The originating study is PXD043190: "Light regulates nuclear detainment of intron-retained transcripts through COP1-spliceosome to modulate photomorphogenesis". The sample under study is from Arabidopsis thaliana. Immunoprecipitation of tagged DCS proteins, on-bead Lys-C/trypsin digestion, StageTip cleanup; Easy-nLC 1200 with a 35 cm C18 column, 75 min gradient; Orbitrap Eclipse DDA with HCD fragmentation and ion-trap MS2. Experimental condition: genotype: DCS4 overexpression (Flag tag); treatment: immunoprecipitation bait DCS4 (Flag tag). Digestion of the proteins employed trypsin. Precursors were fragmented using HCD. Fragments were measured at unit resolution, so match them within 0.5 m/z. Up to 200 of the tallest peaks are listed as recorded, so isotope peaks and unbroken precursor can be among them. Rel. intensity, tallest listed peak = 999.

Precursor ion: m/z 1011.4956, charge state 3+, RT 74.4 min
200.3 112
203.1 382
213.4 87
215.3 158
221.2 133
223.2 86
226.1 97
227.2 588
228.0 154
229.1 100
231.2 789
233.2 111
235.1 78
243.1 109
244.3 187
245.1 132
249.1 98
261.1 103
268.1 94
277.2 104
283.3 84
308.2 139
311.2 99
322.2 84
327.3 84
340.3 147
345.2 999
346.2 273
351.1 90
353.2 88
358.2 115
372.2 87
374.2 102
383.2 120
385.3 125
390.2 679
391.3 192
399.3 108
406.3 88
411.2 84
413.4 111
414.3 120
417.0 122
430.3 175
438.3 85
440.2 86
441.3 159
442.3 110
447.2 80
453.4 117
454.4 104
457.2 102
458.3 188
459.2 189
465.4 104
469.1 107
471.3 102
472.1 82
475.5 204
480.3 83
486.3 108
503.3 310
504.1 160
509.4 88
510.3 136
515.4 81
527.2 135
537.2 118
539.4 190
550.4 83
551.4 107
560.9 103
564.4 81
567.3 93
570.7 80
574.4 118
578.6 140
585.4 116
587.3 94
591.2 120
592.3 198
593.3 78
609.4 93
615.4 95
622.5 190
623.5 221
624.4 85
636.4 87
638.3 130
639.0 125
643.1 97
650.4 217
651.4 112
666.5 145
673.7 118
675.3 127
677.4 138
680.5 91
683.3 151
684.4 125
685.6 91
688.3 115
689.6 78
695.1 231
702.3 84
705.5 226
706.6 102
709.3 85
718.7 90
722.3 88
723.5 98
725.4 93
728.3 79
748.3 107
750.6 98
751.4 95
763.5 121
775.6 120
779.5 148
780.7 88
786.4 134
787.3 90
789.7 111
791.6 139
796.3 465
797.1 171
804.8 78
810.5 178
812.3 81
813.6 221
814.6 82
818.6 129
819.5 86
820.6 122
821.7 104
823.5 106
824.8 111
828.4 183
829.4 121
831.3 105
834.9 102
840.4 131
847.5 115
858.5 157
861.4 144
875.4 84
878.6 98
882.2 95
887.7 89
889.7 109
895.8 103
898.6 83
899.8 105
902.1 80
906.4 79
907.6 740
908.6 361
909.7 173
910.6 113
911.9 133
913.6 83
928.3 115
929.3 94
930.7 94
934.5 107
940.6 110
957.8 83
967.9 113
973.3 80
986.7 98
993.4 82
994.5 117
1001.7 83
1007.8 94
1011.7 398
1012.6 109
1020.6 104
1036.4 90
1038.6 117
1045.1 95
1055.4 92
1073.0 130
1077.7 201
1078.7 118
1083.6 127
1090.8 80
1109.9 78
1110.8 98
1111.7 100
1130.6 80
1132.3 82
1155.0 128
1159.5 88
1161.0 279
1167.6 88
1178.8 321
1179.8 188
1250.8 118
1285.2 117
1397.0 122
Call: TENLPEYIFYDGPPFATGLPHYGHILA
Assignment confidence: 99%
Mods: none
Elemental formula: C145H202N32O40
Calculated monoisotopic mass: 3031.4756 Da
Mass error: -3.5 ppm
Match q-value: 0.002
Precursor neutral mass: 3031.465 Da
Peptide ends: one end was not made by the enzyme
Order taken from the database: T1-E2, P5-Y7, I8-Y10, D11-G12, P13-A16, H21-Y22, H24-I25, L26-A27
Ion assignments: 203.1 -> y2; 453.4 -> y4; 227.2 -> y4^2+; 510.3 -> y5; 810.5 -> y7; 907.6 -> y8; 1020.6 -> y9; 1077.7 -> y10; 1178.8 -> y11; 796.3 -> y15^2+; 882.2 -> y17^2+; 231.2 -> b2; 345.2 -> b3; 458.3 -> b4; 847.5 -> b7; 908.6 -> y8 13C; 1078.7 -> y10 13C; 1179.8 -> y11 13C